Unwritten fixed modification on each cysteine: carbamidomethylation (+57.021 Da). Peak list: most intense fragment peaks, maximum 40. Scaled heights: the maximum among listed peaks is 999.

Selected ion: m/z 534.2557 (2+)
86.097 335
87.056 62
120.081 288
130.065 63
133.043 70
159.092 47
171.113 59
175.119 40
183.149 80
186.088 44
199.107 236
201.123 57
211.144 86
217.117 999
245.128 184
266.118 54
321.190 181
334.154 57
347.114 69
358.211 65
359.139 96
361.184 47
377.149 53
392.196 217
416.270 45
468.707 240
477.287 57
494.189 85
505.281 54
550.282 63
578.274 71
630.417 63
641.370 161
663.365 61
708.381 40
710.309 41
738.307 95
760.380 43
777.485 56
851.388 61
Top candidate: IPFFWCPT - 0.99
Molecular formula: C54H70N10O11S
Bonds covered: 5 of 7
Protein: Trans-1,2-dihydrobenzene-1,2-diol dehydrogenase (PSYICH_LOCUS4886, A0A9P0CIA7)
Neutral mass: 1066.497 Da
Termini: one end was not made by the enzyme
Order taken from the database: I1-P2, P7-T8
Fragment ions: y2 +PT 217.117; y3 +C 377.149; b2 +IP 211.144; b3 +F 358.211; b4 +F 505.281; b6 +WC 851.388; y2-H2O 199.107; y3-H2O 359.139; a2 183.149; a4 477.287; int. PF 245.128; int. FW 334.154; int. WC 347.114; int. PFF 392.196; int. FWC 494.189; int. PFFW 578.274; int. PFFWC 738.307; immonium L/I 86.097; immonium F 120.081; immonium C(cam) 133.043; immonium W 159.092

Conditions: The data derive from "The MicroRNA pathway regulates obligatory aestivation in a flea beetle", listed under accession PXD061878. Species of origin: Psylliodes chrysocephalus. Conditions of this sample: material: whole body, adult females (pool of 4). Enzyme: trypsin. Note that the data were acquired on Q Exactive with HCD fragmentation.